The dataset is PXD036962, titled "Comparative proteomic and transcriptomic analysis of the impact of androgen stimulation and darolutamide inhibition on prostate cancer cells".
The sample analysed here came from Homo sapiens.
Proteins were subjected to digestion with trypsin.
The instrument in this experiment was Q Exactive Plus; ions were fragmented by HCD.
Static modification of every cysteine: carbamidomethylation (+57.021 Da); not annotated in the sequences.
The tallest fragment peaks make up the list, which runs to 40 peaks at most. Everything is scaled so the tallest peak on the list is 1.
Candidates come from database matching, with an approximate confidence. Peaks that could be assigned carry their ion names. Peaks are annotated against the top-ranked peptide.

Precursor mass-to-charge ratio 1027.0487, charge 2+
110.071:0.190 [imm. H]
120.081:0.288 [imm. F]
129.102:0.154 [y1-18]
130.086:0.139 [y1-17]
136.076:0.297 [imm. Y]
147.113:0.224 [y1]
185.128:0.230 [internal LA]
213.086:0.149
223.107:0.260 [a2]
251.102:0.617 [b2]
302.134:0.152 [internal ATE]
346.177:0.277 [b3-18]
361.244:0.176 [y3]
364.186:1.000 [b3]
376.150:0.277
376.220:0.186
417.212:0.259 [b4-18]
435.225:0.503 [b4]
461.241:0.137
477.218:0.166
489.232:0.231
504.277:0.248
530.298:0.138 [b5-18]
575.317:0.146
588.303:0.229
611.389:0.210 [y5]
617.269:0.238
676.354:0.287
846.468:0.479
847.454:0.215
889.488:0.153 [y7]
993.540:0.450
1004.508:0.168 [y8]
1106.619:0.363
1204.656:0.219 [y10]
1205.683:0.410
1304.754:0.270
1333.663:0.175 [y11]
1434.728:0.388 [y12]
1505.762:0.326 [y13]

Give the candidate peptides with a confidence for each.
1. SYLALATETVDMFHILTK (probable)